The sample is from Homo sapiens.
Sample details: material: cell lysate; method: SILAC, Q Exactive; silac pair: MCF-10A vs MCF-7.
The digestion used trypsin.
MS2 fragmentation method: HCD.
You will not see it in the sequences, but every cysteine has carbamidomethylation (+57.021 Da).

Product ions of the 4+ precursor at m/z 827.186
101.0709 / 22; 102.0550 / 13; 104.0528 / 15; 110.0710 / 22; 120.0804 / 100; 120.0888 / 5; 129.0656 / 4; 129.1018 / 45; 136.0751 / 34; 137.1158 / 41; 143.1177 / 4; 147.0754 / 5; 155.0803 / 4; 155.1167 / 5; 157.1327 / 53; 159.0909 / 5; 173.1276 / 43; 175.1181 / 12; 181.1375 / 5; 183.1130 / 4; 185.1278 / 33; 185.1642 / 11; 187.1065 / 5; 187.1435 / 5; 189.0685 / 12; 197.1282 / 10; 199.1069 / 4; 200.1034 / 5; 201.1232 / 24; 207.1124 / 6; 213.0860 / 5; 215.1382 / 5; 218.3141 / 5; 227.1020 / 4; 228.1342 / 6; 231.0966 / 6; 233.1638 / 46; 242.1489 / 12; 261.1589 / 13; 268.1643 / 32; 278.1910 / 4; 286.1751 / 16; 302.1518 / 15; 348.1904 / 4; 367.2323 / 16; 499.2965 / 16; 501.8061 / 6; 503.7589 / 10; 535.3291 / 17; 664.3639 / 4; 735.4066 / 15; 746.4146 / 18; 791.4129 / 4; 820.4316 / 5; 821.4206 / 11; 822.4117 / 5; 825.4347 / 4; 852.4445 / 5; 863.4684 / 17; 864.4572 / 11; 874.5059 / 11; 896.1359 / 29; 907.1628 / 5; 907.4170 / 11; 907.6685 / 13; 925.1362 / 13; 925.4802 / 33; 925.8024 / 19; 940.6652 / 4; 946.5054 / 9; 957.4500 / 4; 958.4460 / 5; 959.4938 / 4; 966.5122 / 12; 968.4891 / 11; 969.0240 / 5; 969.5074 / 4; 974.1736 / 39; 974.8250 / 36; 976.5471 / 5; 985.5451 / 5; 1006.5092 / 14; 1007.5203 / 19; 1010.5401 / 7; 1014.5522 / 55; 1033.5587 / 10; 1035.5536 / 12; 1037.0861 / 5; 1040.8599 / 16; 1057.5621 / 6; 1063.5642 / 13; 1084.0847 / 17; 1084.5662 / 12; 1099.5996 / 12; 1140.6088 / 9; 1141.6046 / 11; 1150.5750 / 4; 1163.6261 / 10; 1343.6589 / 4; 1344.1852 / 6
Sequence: AITVFSPDGHLFQVEYAQEAVKKGSTAVGVR via the M+1 peak
Certainty: 90%
Runners-up: none
Modified residues: none; Chemical formula: C149H234N40O45; Monoisotopic mass: 3303.7252 Da; Explained intensity: 39%; Bonds covered: 15 of 30; Protein match: Proteasome subunit alpha type-7 (PSMA7, O14818); Location: 6-36; Taxon: Homo sapiens; Measured neutral mass: 3304.715 Da (M+1 peak); Order not shown by the fragments: A1-I2, P7-D8, G9-H10, V14-E15, Y16-V21, G24-V30
Ion assignments:
immonium Q	101.0709
immonium E	102.0550
immonium H	110.0710
immonium F	120.0804
immonium Y	136.0751
a2	157.1327
y1	175.1181
b2	185.1278
internal AVG	228.1342
b3-H2O	268.1643
b3	286.1751
internal TVF	348.1904
b4-H2O	367.2323
y10++	501.8061
y8	746.4146
b15++	821.4206
y23+++	825.4347
y9	874.5059
y25+++	896.1359
y26+++	925.1362
y18++	946.5054
y27+++	974.1736
y19++	1010.5401
y29+++	1040.8599
y20++	1084.0847
y21++	1140.6088
b25-NH3++	1343.6589